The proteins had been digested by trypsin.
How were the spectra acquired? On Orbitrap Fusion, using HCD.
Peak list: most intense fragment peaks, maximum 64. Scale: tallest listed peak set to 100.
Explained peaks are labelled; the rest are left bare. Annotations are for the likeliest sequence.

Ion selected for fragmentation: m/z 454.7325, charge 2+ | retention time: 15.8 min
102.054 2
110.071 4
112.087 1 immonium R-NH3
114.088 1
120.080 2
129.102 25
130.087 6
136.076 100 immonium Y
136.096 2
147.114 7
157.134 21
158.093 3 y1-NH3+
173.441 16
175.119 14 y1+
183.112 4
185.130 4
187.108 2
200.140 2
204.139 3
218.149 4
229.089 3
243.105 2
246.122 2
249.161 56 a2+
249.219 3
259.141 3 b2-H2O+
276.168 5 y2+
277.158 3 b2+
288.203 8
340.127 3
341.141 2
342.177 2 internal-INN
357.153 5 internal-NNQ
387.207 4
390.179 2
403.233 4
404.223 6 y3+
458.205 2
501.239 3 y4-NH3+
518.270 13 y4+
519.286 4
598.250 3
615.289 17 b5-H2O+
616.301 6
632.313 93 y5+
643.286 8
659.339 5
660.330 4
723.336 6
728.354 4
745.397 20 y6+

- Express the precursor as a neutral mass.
  Using (m/z − 1.00728) × 2, the mass is 907.450 Da.

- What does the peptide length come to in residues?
  7 residues in total.

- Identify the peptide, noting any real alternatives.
  1. YINNQTR	very high, 99%

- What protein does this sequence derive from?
  Met-10+ like-protein (HMPREF0397_0168, D5RAD3), residues 213 to 219.

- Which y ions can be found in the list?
  y1, y2, y3, y4, y5 and y6.

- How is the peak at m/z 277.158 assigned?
  The ion b2+ accounts for m/z 277.158: the first 2 residues (YI), charge 1+.

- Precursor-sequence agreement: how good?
  The theoretical value, m/z 454.7329, yields a relative error of -0.8 ppm.